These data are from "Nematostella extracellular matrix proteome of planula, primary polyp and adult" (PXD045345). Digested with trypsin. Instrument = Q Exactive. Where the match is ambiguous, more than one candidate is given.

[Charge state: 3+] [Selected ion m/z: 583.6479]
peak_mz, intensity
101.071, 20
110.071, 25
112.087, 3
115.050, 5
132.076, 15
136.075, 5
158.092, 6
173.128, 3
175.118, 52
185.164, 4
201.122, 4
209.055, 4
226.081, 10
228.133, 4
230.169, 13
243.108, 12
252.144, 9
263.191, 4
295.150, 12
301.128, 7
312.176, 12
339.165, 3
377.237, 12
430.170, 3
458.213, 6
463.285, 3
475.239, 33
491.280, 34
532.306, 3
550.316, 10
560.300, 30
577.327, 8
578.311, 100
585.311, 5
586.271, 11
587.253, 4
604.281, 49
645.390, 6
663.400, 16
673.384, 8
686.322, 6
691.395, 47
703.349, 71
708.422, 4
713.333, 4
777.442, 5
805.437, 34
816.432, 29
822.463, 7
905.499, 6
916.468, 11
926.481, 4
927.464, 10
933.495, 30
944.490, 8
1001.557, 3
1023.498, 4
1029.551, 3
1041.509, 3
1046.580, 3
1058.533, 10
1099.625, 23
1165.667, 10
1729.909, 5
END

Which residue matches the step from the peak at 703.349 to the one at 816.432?
The observed gap, 113.083, agrees with the residue mass of leucine or isoleucine (L/I), 113.084.

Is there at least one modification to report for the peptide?
Yes, report a TMT 6/10/11-plex tag on the N-terminus.

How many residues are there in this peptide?
Residues: 12.

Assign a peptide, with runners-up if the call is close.
[TMT6plex]-FNSLNQLVEYHR (prob. 99%)

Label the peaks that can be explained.
imm. Q 101.071, imm. H 110.071, imm. R-NH3 112.087, imm. Y 136.075, y(1)-NH3+ 158.092, int. SL-CO 173.128, y(1)+ 175.118, int. SL 201.122, int. LN 228.133, tag ion 230.169, int. NQ 243.108, y(2)-NH3+ 295.150, int. YH 301.128, y(2)+ 312.176, b(1)+ 377.237, int. EYH 430.170, y(3)-NH3+ 458.213, a(2)+ 463.285, y(3)+ 475.239, b(2)+ 491.280, a(3)+ 550.316, b(3)-H2O+ 560.300, b(3)+ 578.311, y(4)-H2O+ 586.271, y(4)-NH3+ 587.253, y(4)+ 604.281, a(4)+ 663.400, b(4)-H2O+ 673.384, y(5)-NH3+ 686.322, b(4)+ 691.395, y(5)+ 703.349, a(5)+ 777.442, b(5)+ 805.437, y(6)+ 816.432, a(6)+ 905.499, b(6)-NH3+ 916.468, y(7)-H2O+ 926.481, y(7)-NH3+ 927.464, b(6)+ 933.495, y(7)+ 944.490, b(7)-NH3+ 1029.551, y(8)-NH3+ 1041.509, b(7)+ 1046.580, y(8)+ 1058.533